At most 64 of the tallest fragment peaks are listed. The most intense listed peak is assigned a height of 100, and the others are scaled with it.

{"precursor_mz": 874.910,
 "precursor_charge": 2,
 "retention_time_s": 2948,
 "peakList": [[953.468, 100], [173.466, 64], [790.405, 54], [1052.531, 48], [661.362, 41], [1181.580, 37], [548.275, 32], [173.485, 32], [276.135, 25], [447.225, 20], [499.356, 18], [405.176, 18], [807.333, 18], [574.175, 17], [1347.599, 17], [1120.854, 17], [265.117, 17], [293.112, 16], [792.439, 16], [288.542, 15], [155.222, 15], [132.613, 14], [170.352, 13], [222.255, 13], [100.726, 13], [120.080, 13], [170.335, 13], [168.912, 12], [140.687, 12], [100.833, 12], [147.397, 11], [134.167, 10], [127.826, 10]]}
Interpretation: EYFQEVYELTGSQR
Match probability: 99%
Could also be: none found
Modifications: none
Elemental formula: C78H113N19O27
Explained intensity: 54%
Bonds covered: 8 of 13
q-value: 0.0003
Source protein: Fatty acid synthase subunit beta (fas1, B6K5Y1)
Residues whose order the peaks leave open: E1-Y2, F3-Q4, G11-R14
Fragment ions: [(447.23, "y4"), (548.28, "y5"), (661.36, "y6"), (790.41, "y7"), (953.47, "y8"), (1052.53, "y9"), (1181.58, "y10"), (293.11, "b2"), (265.12, "a2"), (276.14, "internal FQ"), (405.18, "internal FQE"), (120.08, "Imm-F")]

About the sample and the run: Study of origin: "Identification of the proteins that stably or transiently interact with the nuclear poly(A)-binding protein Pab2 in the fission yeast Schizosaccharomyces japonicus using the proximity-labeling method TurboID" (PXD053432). Species sampled: Schizosaccharomyces japonicus. Sample conditions: material: vegetative cells; genotype: Pab2-TurboID fusion; treatment: bait: Pab2-TurboID proximity labeling; extract: streptavidin enrichment of biotinylated proteins. The proteins had been digested by trypsin. Instrument: Orbitrap Fusion, HCD.